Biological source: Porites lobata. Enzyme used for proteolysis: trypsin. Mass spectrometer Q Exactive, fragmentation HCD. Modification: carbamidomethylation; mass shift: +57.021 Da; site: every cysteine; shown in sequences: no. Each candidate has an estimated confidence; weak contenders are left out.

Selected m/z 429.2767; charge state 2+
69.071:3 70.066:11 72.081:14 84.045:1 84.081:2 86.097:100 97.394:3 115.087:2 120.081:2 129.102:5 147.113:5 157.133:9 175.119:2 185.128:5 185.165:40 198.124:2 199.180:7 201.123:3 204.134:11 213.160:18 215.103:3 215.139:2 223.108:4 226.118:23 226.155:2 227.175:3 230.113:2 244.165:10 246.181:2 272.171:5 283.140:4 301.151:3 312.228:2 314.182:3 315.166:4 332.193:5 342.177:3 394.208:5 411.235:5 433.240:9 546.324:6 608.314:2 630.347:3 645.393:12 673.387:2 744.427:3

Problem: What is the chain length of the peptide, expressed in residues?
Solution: Length: 8 residues.

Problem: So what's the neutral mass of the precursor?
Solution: By the relation M = (m/z − 1.00728) × 2, M is 856.539 Da.

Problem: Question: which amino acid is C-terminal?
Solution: Lysine, symbol K.

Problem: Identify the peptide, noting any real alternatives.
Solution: IVVITQGK
Certainty: 99%

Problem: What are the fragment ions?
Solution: 147.113 y1, 204.134 y2, 332.193 y3, 433.240 y4, 546.324 y5, 645.393 y6, 213.160 b2, 312.228 b3, 129.102 y1-H2O, 314.182 y3-H2O, 315.166 y3-NH3, 185.165 a2, 215.139 internal-IT, 230.113 internal-TQ, 72.081 imm V, 84.045 imm Q-NH3, 84.081 imm K-NH3, 86.097 imm L/I

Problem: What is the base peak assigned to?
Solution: For m/z 86.097, the assignment is imm L/I: the immonium ion of leucine or isoleucine.